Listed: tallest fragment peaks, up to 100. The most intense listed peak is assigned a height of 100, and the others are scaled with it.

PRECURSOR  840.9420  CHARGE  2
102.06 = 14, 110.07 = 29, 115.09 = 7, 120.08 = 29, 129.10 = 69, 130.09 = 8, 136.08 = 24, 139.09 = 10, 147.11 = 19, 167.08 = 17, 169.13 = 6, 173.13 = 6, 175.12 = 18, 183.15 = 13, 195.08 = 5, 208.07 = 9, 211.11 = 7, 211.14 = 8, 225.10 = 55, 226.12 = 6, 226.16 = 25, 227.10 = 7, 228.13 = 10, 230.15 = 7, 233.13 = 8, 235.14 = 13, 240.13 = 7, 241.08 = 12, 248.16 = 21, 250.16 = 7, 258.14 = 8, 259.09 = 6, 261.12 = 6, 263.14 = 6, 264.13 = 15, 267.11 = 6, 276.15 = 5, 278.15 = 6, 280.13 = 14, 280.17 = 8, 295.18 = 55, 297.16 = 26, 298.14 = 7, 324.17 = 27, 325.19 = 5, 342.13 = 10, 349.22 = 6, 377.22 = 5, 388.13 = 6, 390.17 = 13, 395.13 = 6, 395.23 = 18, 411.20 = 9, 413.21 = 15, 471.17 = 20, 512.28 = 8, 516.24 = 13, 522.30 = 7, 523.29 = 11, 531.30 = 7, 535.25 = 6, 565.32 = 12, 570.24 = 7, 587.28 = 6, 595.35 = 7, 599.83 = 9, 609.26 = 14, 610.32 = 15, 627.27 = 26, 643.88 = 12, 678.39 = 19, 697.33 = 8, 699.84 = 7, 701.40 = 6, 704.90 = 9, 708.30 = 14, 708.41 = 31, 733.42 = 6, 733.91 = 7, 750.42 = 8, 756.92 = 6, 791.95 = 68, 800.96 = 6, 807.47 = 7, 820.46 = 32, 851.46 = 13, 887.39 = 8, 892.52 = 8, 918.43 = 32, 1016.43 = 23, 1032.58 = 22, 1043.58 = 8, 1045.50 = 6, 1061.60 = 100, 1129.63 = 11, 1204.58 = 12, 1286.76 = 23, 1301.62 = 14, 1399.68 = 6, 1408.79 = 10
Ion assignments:
147.11: y1 +K
248.16: y2 +T
395.23: y3 +F
523.29: y5 +GA
750.42: y8 +GGL
851.46: y9 +T
1061.60: y11 +PI
531.30: y11++
595.35: y12++ +K
1286.76: y13 +P
643.88: y13++
228.13: b2 +VQ
395.13: b3 +S[Phospho]
1045.50: b10
129.10: y1-H2O
130.09: y1-NH3
230.15: y2-H2O
377.22: y3-H2O
1043.58: y11-H2O
678.39: y14-H3PO4++
211.11: b2-NH3
297.16: b3-H3PO4
522.30: b5-H3PO4
791.95: precursor-H3PO4++
120.08: imm(F)
Leading candidate: VQS[Phospho]PKPITGGLGAFTK
Probability: 99%
Elemental formula: C73H122N19O24P; Monoisotopic mass: 1679.8648 Da; Mass error: +2.8 ppm; Share of listed intensity explained: 35%; Bonds covered: 11 of 15; Source protein: YEATS domain-containing protein 2 (YEATS2, Q9ULM3); Neutral mass: 1679.869 Da; Order not fixed by the main ion series: V1-Q2, P6-I7, G12-A13

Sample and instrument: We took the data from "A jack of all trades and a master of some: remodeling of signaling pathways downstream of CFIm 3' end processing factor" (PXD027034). Species: Homo sapiens. Conditions of this sample: material: cultured cells (cell line). Measured on Q Exactive HF.